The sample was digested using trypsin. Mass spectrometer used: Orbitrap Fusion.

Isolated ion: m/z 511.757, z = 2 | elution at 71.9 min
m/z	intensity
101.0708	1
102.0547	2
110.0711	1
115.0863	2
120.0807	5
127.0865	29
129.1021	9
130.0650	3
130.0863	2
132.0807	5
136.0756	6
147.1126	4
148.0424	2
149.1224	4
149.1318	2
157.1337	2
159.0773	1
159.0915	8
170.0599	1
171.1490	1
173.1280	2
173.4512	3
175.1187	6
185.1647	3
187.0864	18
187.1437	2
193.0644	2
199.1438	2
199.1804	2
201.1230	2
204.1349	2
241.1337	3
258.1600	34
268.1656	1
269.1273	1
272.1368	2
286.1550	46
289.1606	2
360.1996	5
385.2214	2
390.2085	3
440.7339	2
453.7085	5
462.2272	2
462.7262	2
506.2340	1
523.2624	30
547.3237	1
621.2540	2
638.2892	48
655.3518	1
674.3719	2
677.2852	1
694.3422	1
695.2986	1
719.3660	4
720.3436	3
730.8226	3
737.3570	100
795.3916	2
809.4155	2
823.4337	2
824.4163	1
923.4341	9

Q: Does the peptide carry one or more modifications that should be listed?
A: No.

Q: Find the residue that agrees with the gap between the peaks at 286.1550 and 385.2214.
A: The observed gap, 99.0664, agrees with the residue mass of valine (V), 99.0684.

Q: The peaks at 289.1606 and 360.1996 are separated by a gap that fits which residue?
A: The residue mass of alanine (A) is 71.0371, which matches the gap of 71.0390.

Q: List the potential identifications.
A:
1. VWVDYANR - 99%

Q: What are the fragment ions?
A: 175.1187 = y(1), 289.1606 = y(2), 360.1996 = y(3), 523.2624 = y(4), 638.2892 = y(5), 737.3570 = y(6), 923.4341 = y(7), 462.2272 = y(7)(2+), 286.1550 = b(2), 385.2214 = b(3), 272.1368 = y(2)-NH3, 506.2340 = y(4)-NH3, 453.7085 = y(7)-NH3(2+), 258.1600 = a(2), 136.0756 = imm(Y), 159.0915 = imm(W)

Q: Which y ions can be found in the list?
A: y1, y2, y3, y4, y5, y6 and y7.

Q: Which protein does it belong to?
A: LL-diaminopimelate aminotransferase (dapL, A0A3E2VQF8, Enterocloster citroniae), residues 201 to 208; number of other genes with the same peptide: 1.

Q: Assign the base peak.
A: You are looking at y(6) at m/z 737.3570, which corresponds to the last 6 residues (VDYANR), charge 1+.

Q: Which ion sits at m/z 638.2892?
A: At m/z 638.2892: y(5), corresponding to the last 5 residues (DYANR), charge 1+.